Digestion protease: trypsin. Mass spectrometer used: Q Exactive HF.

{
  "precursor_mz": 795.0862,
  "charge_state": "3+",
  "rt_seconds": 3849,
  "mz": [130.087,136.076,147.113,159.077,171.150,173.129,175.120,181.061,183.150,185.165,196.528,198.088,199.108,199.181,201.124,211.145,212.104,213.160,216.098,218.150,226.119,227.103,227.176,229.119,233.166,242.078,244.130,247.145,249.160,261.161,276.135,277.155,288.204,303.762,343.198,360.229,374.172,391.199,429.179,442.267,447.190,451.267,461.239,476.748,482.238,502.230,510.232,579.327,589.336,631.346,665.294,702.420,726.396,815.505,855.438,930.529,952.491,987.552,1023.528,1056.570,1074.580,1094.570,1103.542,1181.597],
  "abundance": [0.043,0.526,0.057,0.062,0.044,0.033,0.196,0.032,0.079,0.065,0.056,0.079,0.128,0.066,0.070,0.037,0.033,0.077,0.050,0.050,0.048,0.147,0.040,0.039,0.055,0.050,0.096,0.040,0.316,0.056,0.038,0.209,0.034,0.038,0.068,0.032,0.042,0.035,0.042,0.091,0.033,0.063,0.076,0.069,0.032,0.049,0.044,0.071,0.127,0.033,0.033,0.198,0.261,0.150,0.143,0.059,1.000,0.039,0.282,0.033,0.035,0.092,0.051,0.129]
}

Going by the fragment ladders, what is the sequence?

Neutral precursor mass: 2382.237 Da, from m/z 795.0862 at charge 3+.

y series, C-terminal end first, starting from the mass of water plus a proton (19.018):
y1 175.120: +156.102 = R
y2 288.204: +113.084 = L/I
y3 451.267: +163.063 = Y
y4 579.327: +128.060 = Q
y5 726.396: +147.069 = F
y6 855.438: +129.042 = E
y7 952.491: +97.053 = P
y8 1023.528: +71.037 = A
y9 1094.570: +71.042 = A
y10 1181.597: +87.027 = S
Difference between MH+ and the last y ion: 1201.65 = residues not identified by this step

b series from the N-terminal end, starting value H+ (1.007):
b2 244.130: +243.123 = a gap consistent with D + K, or R + S
b3 343.198: +99.068 = V
b4 442.267: +99.069 = V
b5 589.336: +147.069 = F
b6 702.420: +113.084 = L/I
b7 815.505: +113.085 = L/I
b8 930.529: +115.024 = D
b9 987.552: +57.023 = G
b10 1074.580: +87.028 = S

Across the two ladders, b 1074.580 to the complement of y 1181.597: 128.07 = Q

The steps fix [gap 243.123]VVFLLDGSQSAAPEFQYLR, where a mass stands for residues that they leave open. Read L as L or I.

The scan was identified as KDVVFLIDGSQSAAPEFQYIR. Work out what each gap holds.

KD weighs 243.122, for the gap of 243.123.
The whole peptide comes to 2382.222 Da, against 2382.237 measured.

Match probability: 0.99
Annotation:
  952.491 y7
  136.076 immonium Y
  249.160 YI-CO internal
  1023.528 y8
  726.396 y5
  277.155 YI internal
  702.420 b6
  175.120 y1
  815.505 b7
  227.103 b2-NH3
  855.438 y6
  1181.597 y10
  589.336 b5
  244.130 b2
  1094.570 y9
  442.267 b4
  198.088 SQ-H2O internal
  461.239 DVVF internal
  579.327 y4
  201.124 ID-CO internal
  476.748 y7 2+
  343.198 b3
  199.181 LI-CO internal
  451.267 y3
  159.077 SA internal
  930.529 b8
  261.161 FL internal
  233.166 FL-CO internal
  216.098 SQ internal
  502.230 PEFQ internal
  226.119 b2-H2O
  374.172 PEF internal
  227.176 LI internal
  247.145 VF internal
  229.119 ID internal
  987.552 b9
  276.135 FQ internal
  1074.580 b10
  288.204 y2
  1056.570 b10-H2O
  665.294 PEFQY internal
  360.229 VFL internal